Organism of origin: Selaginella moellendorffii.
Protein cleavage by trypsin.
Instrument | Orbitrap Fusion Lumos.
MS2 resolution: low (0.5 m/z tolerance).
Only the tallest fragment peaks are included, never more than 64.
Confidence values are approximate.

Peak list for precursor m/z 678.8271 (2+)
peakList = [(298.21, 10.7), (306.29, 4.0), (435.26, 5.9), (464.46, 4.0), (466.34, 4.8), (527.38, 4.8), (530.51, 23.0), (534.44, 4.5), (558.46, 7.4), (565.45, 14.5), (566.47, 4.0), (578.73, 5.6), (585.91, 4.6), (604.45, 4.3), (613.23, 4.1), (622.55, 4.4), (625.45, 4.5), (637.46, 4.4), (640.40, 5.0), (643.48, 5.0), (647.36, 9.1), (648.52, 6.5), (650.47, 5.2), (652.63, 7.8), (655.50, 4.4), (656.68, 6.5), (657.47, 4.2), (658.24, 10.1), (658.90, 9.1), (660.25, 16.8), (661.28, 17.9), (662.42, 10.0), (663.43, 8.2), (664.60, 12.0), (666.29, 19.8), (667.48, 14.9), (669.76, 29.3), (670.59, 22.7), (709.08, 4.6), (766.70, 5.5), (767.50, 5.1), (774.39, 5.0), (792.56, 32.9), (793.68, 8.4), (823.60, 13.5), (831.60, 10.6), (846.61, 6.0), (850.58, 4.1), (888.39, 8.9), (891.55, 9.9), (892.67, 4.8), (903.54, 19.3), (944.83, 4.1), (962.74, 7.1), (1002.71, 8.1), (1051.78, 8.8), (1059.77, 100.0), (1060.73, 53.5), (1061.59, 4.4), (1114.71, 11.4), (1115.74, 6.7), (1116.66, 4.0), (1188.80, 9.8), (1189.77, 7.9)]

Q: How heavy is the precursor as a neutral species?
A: Using (m/z − 1.00728) × 2, the mass is 1355.640 Da.

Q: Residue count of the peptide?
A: Number of residues: 12.

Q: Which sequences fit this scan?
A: PAEPAVEEVEMR, 99%

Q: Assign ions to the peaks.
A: 306.29: y2, 435.26: y3, 534.44: y4, 792.56: y6, 891.55: y7, 962.74: y8, 1059.77: y9, 530.51: y9²⁺, 1188.80: y10, 298.21: b3, 466.34: b5, 565.45: b6, 823.60: b8, 1051.78: b10, 774.39: y6-H2O, 669.76: p-H2O²⁺, 566.47: b6 M+1, 793.68: y6 M+1, 892.67: y7 M+1, 1060.73: y9 M+1, 1189.77: y10 M+1

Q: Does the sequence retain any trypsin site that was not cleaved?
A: Zero missed sites.

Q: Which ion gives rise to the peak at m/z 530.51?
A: Ion: y9²⁺. m/z: 530.51. Corresponds to the last 9 residues (PAVEEVEMR), charge 2+.

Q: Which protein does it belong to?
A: Uncharacterized protein (SELMODRAFT_425597, D8STM0), residues 985 to 996.

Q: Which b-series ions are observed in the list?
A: b3, b5, b6, b8 and b10.